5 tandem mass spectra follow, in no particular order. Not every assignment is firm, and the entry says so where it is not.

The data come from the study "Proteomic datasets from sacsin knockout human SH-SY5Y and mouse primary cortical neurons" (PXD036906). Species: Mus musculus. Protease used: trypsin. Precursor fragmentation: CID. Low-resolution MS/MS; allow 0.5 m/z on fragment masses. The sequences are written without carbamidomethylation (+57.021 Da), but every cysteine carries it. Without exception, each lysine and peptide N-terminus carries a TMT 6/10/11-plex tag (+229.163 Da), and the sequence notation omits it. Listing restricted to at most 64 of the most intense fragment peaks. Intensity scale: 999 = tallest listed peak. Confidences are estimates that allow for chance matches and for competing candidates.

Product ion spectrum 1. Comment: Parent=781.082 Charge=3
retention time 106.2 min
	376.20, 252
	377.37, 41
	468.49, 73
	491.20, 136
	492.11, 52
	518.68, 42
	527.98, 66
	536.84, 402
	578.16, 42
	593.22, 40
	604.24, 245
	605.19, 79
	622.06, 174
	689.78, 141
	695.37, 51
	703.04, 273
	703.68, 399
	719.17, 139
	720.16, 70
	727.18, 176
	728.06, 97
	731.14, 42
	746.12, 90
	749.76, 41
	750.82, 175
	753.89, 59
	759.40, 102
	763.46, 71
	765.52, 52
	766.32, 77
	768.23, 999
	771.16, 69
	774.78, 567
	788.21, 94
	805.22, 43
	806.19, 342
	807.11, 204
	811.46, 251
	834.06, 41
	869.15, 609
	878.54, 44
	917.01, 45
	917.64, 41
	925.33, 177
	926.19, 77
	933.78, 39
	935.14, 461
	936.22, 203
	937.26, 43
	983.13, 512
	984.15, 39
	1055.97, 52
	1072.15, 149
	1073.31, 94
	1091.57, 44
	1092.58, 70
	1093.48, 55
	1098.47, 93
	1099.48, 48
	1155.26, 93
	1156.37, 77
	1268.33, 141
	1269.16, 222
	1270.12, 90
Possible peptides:
* MLTVGGFYGLHESDLDK via the M+1 peak - confident, 99%
Molecular formula: C100[13C]8H168N22[15N]2O31S
Monoisotopic mass: 2339.2237 Da
Precursor neutral mass: 2340.224 Da (M+1 peak)
Assignments:
	376.20, 252 [y(1)]
	377.37, 41 [y(1) iso1]
	468.49, 73 [?]
	491.20, 136 [y(2)]
	492.11, 52 [y(2) iso1]
	518.68, 42 [?]
	527.98, 66 [?]
	536.84, 402 [y(7) 2+]
	578.16, 42 [b(9) 2+]
	593.22, 40 [y(8) 2+]
	604.24, 245 [y(3)]
	605.19, 79 [y(3) iso1]
	622.06, 174 [y(9) 2+]
	689.78, 141 [?]
	695.37, 51 [?]
	703.04, 273 [y(10) 2+ or b(11) 2+]
	703.68, 399 [?]
	719.17, 139 [y(4)]
	720.16, 70 [y(4) iso1]
	727.18, 176 [?]
	728.06, 97 [?]
	731.14, 42 [b(5)]
	746.12, 90 [?]
	749.76, 41 [?]
	750.82, 175 [?]
	753.89, 59 [?]
	759.40, 102 [?]
	763.46, 71 [?]
	765.52, 52 [?]
	766.32, 77 [?]
	768.23, 999 [b(12) 2+]
	771.16, 69 [?]
	774.78, 567 [precursor-H2O 3+]
	788.21, 94 [b(6)]
	805.22, 43 [y(12) 2+]
	806.19, 342 [y(5)]
	807.11, 204 [y(5) iso1]
	811.46, 251 [b(13) 2+]
	834.06, 41 [?]
	869.15, 609 [b(14) 2+]
	878.54, 44 [?]
	917.01, 45 [?]
	917.64, 41 [?]
	925.33, 177 [?]
	926.19, 77 [?]
	933.78, 39 [y(15) 2+]
	935.14, 461 [y(6)]
	936.22, 203 [y(6) iso1]
	937.26, 43 [?]
	983.13, 512 [b(16) 2+]
	984.15, 39 [?]
	1055.97, 52 [?]
	1072.15, 149 [y(7)]
	1073.31, 94 [y(7) iso1]
	1091.57, 44 [?]
	1092.58, 70 [?]
	1093.48, 55 [?]
	1098.47, 93 [b(8)]
	1099.48, 48 [b(8) iso1]
	1155.26, 93 [b(9)]
	1156.37, 77 [b(9) iso1]
	1268.33, 141 [b(10)]
	1269.16, 222 [?]
	1270.12, 90 [?]

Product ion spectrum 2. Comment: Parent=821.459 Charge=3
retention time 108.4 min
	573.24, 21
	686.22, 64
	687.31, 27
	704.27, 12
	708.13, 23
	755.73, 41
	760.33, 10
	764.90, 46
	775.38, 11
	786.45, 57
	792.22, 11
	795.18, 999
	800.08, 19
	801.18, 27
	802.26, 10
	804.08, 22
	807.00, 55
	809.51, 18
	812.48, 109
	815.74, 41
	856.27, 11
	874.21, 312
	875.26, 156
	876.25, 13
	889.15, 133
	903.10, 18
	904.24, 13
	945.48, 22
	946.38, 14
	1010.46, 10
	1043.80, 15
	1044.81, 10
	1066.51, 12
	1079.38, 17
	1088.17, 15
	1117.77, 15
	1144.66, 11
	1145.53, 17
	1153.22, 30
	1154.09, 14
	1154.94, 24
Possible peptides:
* TLESVDPLGGLNTIDILTAIR plus a sodium ion in place of a proton (+21.982 Da), site not determined - tentative, 40%
* another sequence or form - tentative, 60%
Precursor neutral mass: 2461.355 Da
Assignments:
	573.24, 21 [?]
	686.22, 64 [y(6)]
	687.31, 27 [y(6) iso1]
	704.27, 12 [?]
	708.13, 23 [?]
	755.73, 41 [?]
	760.33, 10 [?]
	764.90, 46 [?]
	775.38, 11 [?]
	786.45, 57 [?]
	792.22, 11 [?]
	795.18, 999 [y(15) 2+]
	800.08, 19 [?]
	801.18, 27 [?]
	802.26, 10 [?]
	804.08, 22 [?]
	807.00, 55 [?]
	809.51, 18 [?]
	812.48, 109 [?]
	815.74, 41 [?]
	856.27, 11 [?]
	874.21, 312 [b(6)]
	875.26, 156 [b(6) iso1]
	876.25, 13 [?]
	889.15, 133 [b(15) 2+]
	903.10, 18 [?]
	904.24, 13 [?]
	945.48, 22 [?]
	946.38, 14 [?]
	1010.46, 10 [?]
	1043.80, 15 [?]
	1044.81, 10 [?]
	1066.51, 12 [?]
	1079.38, 17 [?]
	1088.17, 15 [?]
	1117.77, 15 [?]
	1144.66, 11 [?]
	1145.53, 17 [?]
	1153.22, 30 [?]
	1154.09, 14 [?]
	1154.94, 24 [?]

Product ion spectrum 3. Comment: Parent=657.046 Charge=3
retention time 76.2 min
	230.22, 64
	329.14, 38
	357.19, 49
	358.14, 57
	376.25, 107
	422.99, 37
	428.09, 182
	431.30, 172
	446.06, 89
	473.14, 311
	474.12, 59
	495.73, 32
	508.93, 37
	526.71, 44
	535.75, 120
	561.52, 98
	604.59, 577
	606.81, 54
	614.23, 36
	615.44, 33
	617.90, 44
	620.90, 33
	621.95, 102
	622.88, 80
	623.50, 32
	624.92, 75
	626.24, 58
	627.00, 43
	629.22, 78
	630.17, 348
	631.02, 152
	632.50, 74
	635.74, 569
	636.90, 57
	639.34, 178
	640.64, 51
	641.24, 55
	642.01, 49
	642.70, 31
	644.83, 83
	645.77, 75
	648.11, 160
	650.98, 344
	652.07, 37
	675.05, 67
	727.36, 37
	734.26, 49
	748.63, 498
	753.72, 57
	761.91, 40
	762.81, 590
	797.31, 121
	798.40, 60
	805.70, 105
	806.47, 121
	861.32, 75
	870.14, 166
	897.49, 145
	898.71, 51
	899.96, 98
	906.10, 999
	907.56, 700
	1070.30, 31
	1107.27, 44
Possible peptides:
* QDFNLMEQKK via the M+1 peak - confident, 99%
Molecular formula: C79[13C]12H149N18[15N]3O24S
Monoisotopic mass: 1967.1119 Da
Source protein: Beta-adducin (Add2, Q9QYB8)
Protein positions: 43-52
Precursor neutral mass: 1968.116 Da (M+1 peak)
Assignments:
	230.22, 64 [?]
	329.14, 38 [?]
	357.19, 49 [?]
	358.14, 57 [b(1)]
	376.25, 107 [y(1)]
	422.99, 37 [?]
	428.09, 182 [?]
	431.30, 172 [y(3) 2+]
	446.06, 89 [?]
	473.14, 311 [b(2)]
	474.12, 59 [b(2) iso1]
	495.73, 32 [?]
	508.93, 37 [?]
	526.71, 44 [?]
	535.75, 120 [?]
	561.52, 98 [y(5) 2+]
	604.59, 577 [?]
	606.81, 54 [?]
	614.23, 36 [?]
	615.44, 33 [?]
	617.90, 44 [y(6) 2+]
	620.90, 33 [?]
	621.95, 102 [?]
	622.88, 80 [?]
	623.50, 32 [?]
	624.92, 75 [?]
	626.24, 58 [?]
	627.00, 43 [?]
	629.22, 78 [?]
	630.17, 348 [?]
	631.02, 152 [?]
	632.50, 74 [?]
	635.74, 569 [?]
	636.90, 57 [?]
	639.34, 178 [?]
	640.64, 51 [?]
	641.24, 55 [?]
	642.01, 49 [?]
	642.70, 31 [?]
	644.83, 83 [?]
	645.77, 75 [?]
	648.11, 160 [?]
	650.98, 344 [precursor-H2O 3+]
	652.07, 37 [?]
	675.05, 67 [y(7) 2+]
	727.36, 37 [?]
	734.26, 49 [b(4)]
	748.63, 498 [y(8) 2+]
	753.72, 57 [?]
	761.91, 40 [?]
	762.81, 590 [?]
	797.31, 121 [b(9) 2+ or y(9)-H2O 2+]
	798.40, 60 [?]
	805.70, 105 [?]
	806.47, 121 [?]
	861.32, 75 [?]
	870.14, 166 [?]
	897.49, 145 [?]
	898.71, 51 [?]
	899.96, 98 [?]
	906.10, 999 [?]
	907.56, 700 [?]
	1070.30, 31 [?]
	1107.27, 44 [?]

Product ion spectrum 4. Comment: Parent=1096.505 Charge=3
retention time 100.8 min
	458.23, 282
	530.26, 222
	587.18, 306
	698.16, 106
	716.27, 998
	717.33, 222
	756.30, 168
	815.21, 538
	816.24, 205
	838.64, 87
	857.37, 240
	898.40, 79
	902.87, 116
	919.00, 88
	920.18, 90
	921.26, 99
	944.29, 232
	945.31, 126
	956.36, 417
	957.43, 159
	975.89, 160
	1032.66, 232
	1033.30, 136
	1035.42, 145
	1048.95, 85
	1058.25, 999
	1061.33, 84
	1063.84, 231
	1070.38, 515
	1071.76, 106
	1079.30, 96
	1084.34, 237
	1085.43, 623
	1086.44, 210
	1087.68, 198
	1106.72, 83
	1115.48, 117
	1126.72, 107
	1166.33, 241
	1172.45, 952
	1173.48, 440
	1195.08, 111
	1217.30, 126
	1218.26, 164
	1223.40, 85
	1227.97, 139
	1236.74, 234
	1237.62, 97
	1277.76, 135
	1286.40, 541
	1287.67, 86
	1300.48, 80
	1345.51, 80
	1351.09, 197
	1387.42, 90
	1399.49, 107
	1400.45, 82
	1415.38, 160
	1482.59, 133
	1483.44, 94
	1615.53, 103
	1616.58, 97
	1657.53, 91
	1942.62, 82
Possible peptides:
* WNPETVESPGGVEDSQQCLEVEEGPER via the M+1 peak - confident, 99%
Molecular formula: C135[13C]4H213N36[15N]O53S
Monoisotopic mass: 3285.4935 Da
Source protein: Nestin (Nes, Q6P5H2)
Protein positions: 1181-1207
Precursor neutral mass: 3286.493 Da (M+1 peak)
Assignments:
	458.23, 282 [y(4)]
	530.26, 222 [b(2)]
	587.18, 306 [y(5)]
	698.16, 106 [y(6)-H2O]
	716.27, 998 [y(6)]
	717.33, 222 [y(6) iso1]
	756.30, 168 [b(4)]
	815.21, 538 [y(7)]
	816.24, 205 [y(7) iso1]
	838.64, 87 [y(14) 2+]
	857.37, 240 [b(5)]
	898.40, 79 [b(15)-H2O 2+]
	902.87, 116 [y(15) 2+]
	919.00, 88 [?]
	920.18, 90 [?]
	921.26, 99 [?]
	944.29, 232 [y(8)]
	945.31, 126 [y(8) iso1]
	956.36, 417 [b(6)]
	957.43, 159 [b(6) iso1]
	975.89, 160 [?]
	1032.66, 232 [?]
	1033.30, 136 [?]
	1035.42, 145 [b(17) 2+]
	1048.95, 85 [y(19)-H2O 2+]
	1058.25, 999 [y(19) 2+]
	1061.33, 84 [?]
	1063.84, 231 [?]
	1070.38, 515 [?]
	1071.76, 106 [?]
	1079.30, 96 [?]
	1084.34, 237 [?]
	1085.43, 623 [b(7)]
	1086.44, 210 [b(7) iso1]
	1087.68, 198 [?]
	1106.72, 83 [?]
	1115.48, 117 [b(18) 2+]
	1126.72, 107 [?]
	1166.33, 241 [y(21) 2+]
	1172.45, 952 [b(8)]
	1173.48, 440 [b(8) iso1]
	1195.08, 111 [?]
	1217.30, 126 [?]
	1218.26, 164 [?]
	1223.40, 85 [?]
	1227.97, 139 [?]
	1236.74, 234 [b(20) 2+]
	1237.62, 97 [?]
	1277.76, 135 [?]
	1286.40, 541 [b(21) 2+]
	1287.67, 86 [?]
	1300.48, 80 [?]
	1345.51, 80 [y(11)]
	1351.09, 197 [b(22) 2+]
	1387.42, 90 [?]
	1399.49, 107 [?]
	1400.45, 82 [?]
	1415.38, 160 [b(23) 2+]
	1482.59, 133 [b(12)]
	1483.44, 94 [b(12) iso1]
	1615.53, 103 [?]
	1616.58, 97 [?]
	1657.53, 91 [?]
	1942.62, 82 [?]

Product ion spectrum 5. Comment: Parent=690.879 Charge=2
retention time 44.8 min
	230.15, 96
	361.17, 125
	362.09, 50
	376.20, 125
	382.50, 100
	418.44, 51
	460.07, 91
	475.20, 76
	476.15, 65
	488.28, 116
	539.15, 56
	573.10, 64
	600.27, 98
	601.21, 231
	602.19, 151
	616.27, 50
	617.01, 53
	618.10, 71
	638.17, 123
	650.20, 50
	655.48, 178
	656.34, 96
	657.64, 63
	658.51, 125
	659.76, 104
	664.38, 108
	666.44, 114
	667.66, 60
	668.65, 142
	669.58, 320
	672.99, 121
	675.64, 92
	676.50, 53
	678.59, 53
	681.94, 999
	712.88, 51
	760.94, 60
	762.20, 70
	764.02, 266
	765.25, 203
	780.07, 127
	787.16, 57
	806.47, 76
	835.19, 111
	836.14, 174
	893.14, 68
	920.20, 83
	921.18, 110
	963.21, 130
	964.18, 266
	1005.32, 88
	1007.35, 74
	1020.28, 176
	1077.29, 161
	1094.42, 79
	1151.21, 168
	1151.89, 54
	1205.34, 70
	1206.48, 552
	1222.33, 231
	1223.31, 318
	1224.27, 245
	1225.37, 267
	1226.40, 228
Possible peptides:
* GSNLYAQLER via the M+1 peak - fairly confident, 95%
Molecular formula: C57[13C]4H99N16[15N]O19
Monoisotopic mass: 1378.7408 Da
Source protein: TBC1 domain family, member 19 (Tbc1d19, Q8VDV7)
Protein positions: 21-30
Precursor neutral mass: 1379.743 Da (M+1 peak)
Assignments:
	230.15, 96 [?]
	361.17, 125 [?]
	362.09, 50 [?]
	376.20, 125 [?]
	382.50, 100 [?]
	418.44, 51 [?]
	460.07, 91 [a(3)]
	475.20, 76 [?]
	476.15, 65 [?]
	488.28, 116 [b(3)]
	539.15, 56 [?]
	573.10, 64 [a(4)]
	600.27, 98 [?]
	601.21, 231 [b(4)]
	602.19, 151 [?]
	616.27, 50 [y(5)]
	617.01, 53 [?]
	618.10, 71 [?]
	638.17, 123 [?]
	650.20, 50 [?]
	655.48, 178 [?]
	656.34, 96 [?]
	657.64, 63 [?]
	658.51, 125 [?]
	659.76, 104 [?]
	664.38, 108 [?]
	666.44, 114 [?]
	667.66, 60 [?]
	668.65, 142 [?]
	669.58, 320 [?]
	672.99, 121 [?]
	675.64, 92 [?]
	676.50, 53 [?]
	678.59, 53 [?]
	681.94, 999 [?]
	712.88, 51 [?]
	760.94, 60 [?]
	762.20, 70 [y(6)-NH3]
	764.02, 266 [b(5)]
	765.25, 203 [?]
	780.07, 127 [?]
	787.16, 57 [?]
	806.47, 76 [?]
	835.19, 111 [b(6)]
	836.14, 174 [?]
	893.14, 68 [?]
	920.20, 83 [?]
	921.18, 110 [?]
	963.21, 130 [b(7)]
	964.18, 266 [?]
	1005.32, 88 [?]
	1007.35, 74 [?]
	1020.28, 176 [?]
	1077.29, 161 [?]
	1094.42, 79 [?]
	1151.21, 168 [?]
	1151.89, 54 [?]
	1205.34, 70 [b(9)]
	1206.48, 552 [?]
	1222.33, 231 [?]
	1223.31, 318 [?]
	1224.27, 245 [?]
	1225.37, 267 [?]
	1226.40, 228 [?]